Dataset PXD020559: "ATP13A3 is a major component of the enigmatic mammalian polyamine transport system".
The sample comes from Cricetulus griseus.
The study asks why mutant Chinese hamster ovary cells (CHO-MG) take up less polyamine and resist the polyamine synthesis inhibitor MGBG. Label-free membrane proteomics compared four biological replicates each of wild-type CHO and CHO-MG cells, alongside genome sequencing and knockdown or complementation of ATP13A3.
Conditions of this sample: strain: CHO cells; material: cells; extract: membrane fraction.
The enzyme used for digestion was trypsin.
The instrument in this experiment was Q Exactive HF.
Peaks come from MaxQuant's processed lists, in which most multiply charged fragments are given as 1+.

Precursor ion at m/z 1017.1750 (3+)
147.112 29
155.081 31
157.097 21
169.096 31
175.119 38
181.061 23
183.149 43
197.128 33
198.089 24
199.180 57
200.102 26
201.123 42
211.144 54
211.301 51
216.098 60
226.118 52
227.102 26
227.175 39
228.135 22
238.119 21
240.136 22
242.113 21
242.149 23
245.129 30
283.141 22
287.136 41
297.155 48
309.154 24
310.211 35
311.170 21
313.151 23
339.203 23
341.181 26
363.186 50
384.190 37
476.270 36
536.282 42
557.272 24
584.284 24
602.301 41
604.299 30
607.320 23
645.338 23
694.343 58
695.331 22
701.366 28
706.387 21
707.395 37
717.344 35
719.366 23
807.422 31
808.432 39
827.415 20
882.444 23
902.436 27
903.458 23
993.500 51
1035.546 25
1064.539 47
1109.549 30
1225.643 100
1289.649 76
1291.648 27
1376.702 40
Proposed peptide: SQAAMLVQAFAAVEAGQSPQAWLSMLTDK - firm
Mods: none | Chemical formula: C134H213N35O42S2 | Theoretical neutral mass: 3048.5049 Da | Precursor mass error: -0.6 ppm | Share of listed intensity explained: 38% | Bond coverage: 14 of 28 | Observed mass: 3048.503 Da | Order not shown by the fragments: S1-Q2, A4-L6, Q8-Q17, P19-Q20, T27-D28
Assignments:
mz,ion
147.112,y1+
198.089,b2-H2O+
216.098,b2+
242.149,AAV internal
287.136,b3+
297.155,PQA internal
313.151,QSP internal
363.186,y3+
384.190,SPQA internal
476.270,y4+
584.284,b6-H2O+
602.301,b6+
607.320,y5+
645.338,y11++
694.343,y6+
701.366,b7+
807.422,y7+
882.444,b9-H2O+
993.500,y8+
1064.539,y9+
1289.649,y11+
1376.702,y12+